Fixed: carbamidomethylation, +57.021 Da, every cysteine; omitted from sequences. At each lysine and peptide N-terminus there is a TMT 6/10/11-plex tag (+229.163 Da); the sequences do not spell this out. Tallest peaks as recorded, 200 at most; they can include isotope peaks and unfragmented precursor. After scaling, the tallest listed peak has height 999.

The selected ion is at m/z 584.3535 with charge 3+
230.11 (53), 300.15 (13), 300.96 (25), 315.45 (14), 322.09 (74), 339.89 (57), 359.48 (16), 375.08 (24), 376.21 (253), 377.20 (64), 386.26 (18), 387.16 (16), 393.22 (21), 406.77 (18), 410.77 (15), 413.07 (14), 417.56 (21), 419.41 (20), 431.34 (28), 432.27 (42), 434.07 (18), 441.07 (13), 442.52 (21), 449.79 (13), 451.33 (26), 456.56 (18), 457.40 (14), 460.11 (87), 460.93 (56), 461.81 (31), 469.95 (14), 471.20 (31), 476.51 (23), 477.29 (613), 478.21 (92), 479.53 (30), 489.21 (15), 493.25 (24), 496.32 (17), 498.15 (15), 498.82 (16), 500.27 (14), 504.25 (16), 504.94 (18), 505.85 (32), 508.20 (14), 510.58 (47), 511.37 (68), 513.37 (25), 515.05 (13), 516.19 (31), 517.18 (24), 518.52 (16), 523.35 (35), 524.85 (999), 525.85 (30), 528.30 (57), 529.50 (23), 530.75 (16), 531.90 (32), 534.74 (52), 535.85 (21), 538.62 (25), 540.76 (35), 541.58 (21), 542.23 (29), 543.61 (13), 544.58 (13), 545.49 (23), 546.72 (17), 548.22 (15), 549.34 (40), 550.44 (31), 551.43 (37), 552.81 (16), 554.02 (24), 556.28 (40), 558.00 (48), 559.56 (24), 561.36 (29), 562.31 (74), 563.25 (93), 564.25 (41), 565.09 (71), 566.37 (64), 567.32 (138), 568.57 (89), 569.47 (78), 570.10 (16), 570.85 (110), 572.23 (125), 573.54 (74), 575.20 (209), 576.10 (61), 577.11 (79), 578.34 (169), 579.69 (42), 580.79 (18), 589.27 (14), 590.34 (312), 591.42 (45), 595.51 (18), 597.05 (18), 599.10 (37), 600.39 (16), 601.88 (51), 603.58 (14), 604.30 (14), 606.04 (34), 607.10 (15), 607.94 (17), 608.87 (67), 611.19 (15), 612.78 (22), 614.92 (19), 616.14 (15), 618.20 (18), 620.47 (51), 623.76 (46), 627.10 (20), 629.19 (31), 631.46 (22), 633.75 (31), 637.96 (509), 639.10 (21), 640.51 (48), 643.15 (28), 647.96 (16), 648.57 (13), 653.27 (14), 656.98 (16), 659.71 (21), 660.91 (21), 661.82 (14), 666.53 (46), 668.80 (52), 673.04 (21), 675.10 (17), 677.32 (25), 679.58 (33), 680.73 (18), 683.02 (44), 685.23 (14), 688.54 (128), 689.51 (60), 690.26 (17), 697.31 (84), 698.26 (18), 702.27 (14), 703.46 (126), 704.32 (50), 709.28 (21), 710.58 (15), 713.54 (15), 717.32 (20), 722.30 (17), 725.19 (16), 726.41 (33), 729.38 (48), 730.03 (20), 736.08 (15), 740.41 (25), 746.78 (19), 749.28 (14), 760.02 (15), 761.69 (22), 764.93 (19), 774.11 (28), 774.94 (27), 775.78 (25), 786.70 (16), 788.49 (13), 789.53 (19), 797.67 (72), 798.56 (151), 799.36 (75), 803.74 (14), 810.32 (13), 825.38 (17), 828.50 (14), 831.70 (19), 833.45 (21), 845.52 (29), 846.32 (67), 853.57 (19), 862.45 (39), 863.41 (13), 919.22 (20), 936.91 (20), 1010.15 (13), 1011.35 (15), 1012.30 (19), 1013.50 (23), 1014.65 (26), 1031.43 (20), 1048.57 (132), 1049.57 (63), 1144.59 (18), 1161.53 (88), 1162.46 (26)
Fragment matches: 376.21 (y1), 377.20 (y1+i), 477.29 (y2), 478.21 (y2+i), 524.85 (b7²⁺), 549.34 (b2), 572.23 (b8-H2O²⁺), 578.34 (parent-H2O³⁺), 590.34 (y3), 591.42 (y3+i), 637.96 (b9²⁺), 688.54 (b10²⁺), 703.46 (y4), 704.32 (y4+i), 862.45 (b5), 863.41 (b5+i), 1048.57 (b7), 1049.57 (b7+i), 1161.53 (b8), 1162.46 (b8+i)
Top candidate: RYEALGEIITK
How sure: almost certain, 99%
Elemental formula: C74[13C]8H137N17[15N]2O22
Calculated monoisotopic mass: 1750.0395 Da
Error: -0.5 ppm
Protein match: Cotranscriptional regulator ARB2A (ARB2A, Q8WUF8)
Organism: Homo sapiens
Measured neutral mass: 1750.039 Da

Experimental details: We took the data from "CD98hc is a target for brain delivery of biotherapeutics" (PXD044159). The analysed material came from Homo sapiens. Digest: trypsin. Fragment spectra were generated by CID and measured on Orbitrap Fusion. The fragment scans are low resolution (about ±0.5 m/z).